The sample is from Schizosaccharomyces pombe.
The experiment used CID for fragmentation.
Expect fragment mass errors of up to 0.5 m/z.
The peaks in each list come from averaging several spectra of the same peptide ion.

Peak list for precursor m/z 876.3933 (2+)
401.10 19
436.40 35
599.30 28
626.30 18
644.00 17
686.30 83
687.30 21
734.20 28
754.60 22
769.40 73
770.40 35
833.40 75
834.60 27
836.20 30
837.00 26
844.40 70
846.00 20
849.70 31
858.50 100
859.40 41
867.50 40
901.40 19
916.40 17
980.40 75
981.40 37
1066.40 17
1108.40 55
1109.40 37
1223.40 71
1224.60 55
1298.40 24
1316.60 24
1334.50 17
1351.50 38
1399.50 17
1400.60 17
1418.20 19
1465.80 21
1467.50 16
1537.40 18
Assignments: {"686.30": "y6", "980.40": "y8", "833.40": "y7", "769.40": "y13^2", "1223.40": "y10", "1224.60": "y10+i", "1108.40": "y9", "867.50": "precursor-H2O^2", "1351.50": "y11", "1109.40": "y9+i", "981.40": "y8+i", "436.40": "y4", "599.30": "y5", "734.20": "y12^2", "834.60": "y7+i", "1298.40": "b11-H2O", "1316.60": "b11", "687.30": "y6+i", "901.40": "b8-H2O", "401.10": "b4", "1537.40": "y13", "626.30": "b6-H2O", "644.00": "b6", "1400.60": "b12-NH3", "1399.50": "b12-H2O", "1066.40": "b9", "1334.50": "y11-NH3"}
Putative peptide: ITADQDQFM(+15.99)SYTTSK [confident]
Mods: oxidation on M9; Formula: C74H114N18O29S; Calculated mass: 1750.7720 Da; Explained intensity: 69%; Bonds covered: 10 of 14; Organism: Schizosaccharomyces pombe; Stretches of unproven order: I1-T2, T12-K15